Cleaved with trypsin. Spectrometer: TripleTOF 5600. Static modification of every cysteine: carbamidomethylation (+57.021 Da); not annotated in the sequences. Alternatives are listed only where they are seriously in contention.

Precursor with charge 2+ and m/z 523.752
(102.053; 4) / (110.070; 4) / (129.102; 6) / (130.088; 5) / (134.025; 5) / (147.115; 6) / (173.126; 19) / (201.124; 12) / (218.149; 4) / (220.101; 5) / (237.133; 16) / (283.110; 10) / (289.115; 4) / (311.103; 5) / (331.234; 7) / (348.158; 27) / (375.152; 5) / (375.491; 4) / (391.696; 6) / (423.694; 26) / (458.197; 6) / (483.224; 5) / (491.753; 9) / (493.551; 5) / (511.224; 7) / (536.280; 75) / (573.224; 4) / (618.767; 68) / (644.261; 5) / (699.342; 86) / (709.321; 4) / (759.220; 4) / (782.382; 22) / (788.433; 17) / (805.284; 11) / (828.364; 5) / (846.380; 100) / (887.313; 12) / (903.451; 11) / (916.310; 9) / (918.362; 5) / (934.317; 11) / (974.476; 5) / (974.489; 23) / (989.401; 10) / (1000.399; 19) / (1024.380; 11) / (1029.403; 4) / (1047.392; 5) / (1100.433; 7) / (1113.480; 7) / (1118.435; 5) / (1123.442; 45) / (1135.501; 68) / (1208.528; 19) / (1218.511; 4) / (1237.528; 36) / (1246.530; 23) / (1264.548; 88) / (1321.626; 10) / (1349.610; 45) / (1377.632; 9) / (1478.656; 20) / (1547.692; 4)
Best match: SIM[Oxidation]YPTYR (prob. 95%)
Calculated mass: 1045.4903 Da
Measured neutral mass: 1045.489 Da
Marked peaks:
| m/z | ion |
|---|---|
| 173.126 | a2 |
| 201.124 | b2 |
| 348.158 | b3 |
| 391.696 | y6-CH4SO 2+ |
| 423.694 | y6 2+ |
| 483.224 | a4 |
| 491.753 | precursor-CH4SO 2+ |
| 511.224 | b4 |
| 536.280 | y4 |
| 699.342 | y5 |
| 709.321 | b6 |
| 782.382 | y6-CH4SO |
| 828.364 | y6-H2O |
| 846.380 | y6 |